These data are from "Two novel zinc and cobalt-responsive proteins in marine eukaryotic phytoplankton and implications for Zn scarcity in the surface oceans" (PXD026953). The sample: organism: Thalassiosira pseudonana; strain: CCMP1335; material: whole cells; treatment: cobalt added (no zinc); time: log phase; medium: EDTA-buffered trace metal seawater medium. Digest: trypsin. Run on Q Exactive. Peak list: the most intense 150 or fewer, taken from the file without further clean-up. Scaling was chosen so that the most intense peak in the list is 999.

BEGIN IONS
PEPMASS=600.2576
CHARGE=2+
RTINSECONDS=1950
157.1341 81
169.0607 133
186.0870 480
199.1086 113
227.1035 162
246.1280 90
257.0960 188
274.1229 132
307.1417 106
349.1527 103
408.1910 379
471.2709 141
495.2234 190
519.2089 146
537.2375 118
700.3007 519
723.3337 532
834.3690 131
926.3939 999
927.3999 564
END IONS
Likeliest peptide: IC[Carbamidomethyl]PEYETC[Carbamidomethyl]K, 99%
Calculated mass: 1198.4998 Da; Error: +0.7 ppm; Share of listed intensity explained: 63%; Measured neutral mass: 1198.501 Da; Order taken from the database: I1-C2, P3-E4, C8-K9
Fragment ions: y2 (307.14), y3 (408.19), y4 (537.24), y5 (700.30), y7 (926.39), b2 (274.12), a2 (246.13), internal PE-CO (199.11), internal PE (227.10), internal PEYE (519.21), y7 13C (927.40)